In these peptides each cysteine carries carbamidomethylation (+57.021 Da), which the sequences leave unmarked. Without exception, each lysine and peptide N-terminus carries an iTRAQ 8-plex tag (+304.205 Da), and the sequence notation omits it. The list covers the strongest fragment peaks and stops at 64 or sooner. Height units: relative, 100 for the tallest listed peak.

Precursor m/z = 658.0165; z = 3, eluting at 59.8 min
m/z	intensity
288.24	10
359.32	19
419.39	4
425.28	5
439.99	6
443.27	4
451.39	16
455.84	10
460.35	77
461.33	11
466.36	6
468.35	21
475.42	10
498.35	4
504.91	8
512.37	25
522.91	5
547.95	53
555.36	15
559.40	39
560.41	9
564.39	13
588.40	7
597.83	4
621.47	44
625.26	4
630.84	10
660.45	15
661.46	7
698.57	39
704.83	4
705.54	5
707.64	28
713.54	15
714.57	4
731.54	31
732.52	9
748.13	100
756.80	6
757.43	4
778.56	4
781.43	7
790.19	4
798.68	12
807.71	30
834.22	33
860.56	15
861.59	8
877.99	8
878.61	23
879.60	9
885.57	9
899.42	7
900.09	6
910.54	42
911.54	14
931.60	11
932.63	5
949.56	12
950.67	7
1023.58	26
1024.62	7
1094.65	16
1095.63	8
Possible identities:
- YSPEEIAM[Oxidation]ATVTALR	very strong
PTMs: oxidation on M8
Theoretical neutral mass: 1971.0290 Da
Protein match: Fructose-bisphosphate aldolase C (Aldoc, P09117)
Residues: 244-258
Precursor neutral mass: 1971.028 Da
Order not shown by the fragments: P3-E4, L14-R15
Assigned peaks:
  288.24 y2
  359.32 y3
  439.99 y8(2+)
  443.27 y4-NH3
  455.84 b5(2+)
  460.35 y4
  461.33 y4 M+1
  466.36 y9-H2O(2+)
  468.35 b1
  475.42 y9(2+)
  512.37 b6(2+)
  522.91 y10-H2O(2+)
  547.95 b7(2+)
  555.36 b2
  559.40 y5
  560.41 y5 M+1
  621.47 b8(2+)
  660.45 y6
  661.46 y6 M+1
  698.57 b10-H2O(2+)
  707.64 b10(2+)
  713.54 y7-H2O
  714.57 y7-H2O M+1
  731.54 y7
  732.52 y7 M+1
  748.13 b11-H2O(2+)
  781.43 b4
  798.68 b12-H2O(2+)
  807.71 b12(2+)
  834.22 b13-H2O(2+)
  860.56 y8-H2O
  861.59 y8-H2O M+1
  878.61 y8
  879.60 y8 M+1
  910.54 b5
  911.54 b5 M+1
  931.60 y9-H2O
  932.63 y9-H2O M+1
  949.56 y9
  950.67 y9 M+1
  1023.58 b6
  1024.62 b6 M+1
  1094.65 b7
  1095.63 b7 M+1

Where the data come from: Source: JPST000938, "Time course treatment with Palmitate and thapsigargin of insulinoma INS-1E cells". The sample is from Rattus rattus. Sample details: material: INS-1E insulinoma cells; strain: INS-1E. The proteins had been digested by trypsin. Tandem mass spectra were obtained on LTQ Orbitrap Velos by means of CID fragmentation. The fragment scans are low resolution (about ±0.5 m/z).